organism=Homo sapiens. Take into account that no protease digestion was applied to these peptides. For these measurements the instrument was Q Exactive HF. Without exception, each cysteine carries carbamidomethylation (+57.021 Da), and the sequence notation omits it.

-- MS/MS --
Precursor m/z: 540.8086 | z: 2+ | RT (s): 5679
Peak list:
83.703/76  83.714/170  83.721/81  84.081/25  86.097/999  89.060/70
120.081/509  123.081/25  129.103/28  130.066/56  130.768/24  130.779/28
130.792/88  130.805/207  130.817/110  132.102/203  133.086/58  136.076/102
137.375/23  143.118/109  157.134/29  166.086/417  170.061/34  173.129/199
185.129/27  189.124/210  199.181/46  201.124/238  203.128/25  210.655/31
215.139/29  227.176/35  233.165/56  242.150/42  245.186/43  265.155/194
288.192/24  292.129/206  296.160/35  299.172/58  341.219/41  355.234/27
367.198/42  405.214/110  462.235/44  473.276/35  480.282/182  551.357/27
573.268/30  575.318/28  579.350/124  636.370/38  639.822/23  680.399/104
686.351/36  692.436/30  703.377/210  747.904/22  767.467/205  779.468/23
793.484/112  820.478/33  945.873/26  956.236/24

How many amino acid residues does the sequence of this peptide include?
A total of 9 residues.

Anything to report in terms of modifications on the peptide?
Modifications to report: none.

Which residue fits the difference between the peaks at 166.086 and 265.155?
A gap of 99.069 fits valine (V), residue mass 99.068.

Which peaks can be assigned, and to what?
y1 +F 166.086
y2 +V 265.155
b2 +YQ 292.129
b3 +I 405.214
b6 +LQG 703.377
b6-NH3 686.351
IL-CO internal 199.181
IL internal 227.176
QI internal 242.150
LQG internal 299.172
QIL internal 355.234
immonium L/I 86.097
immonium F 120.081
immonium Y 136.076

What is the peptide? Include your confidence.
YQILQGIVF
Reliability: 98%

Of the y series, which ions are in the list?
y1 and y2.

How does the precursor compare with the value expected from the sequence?
We calculate m/z 540.8080, so the error is +1.0 ppm.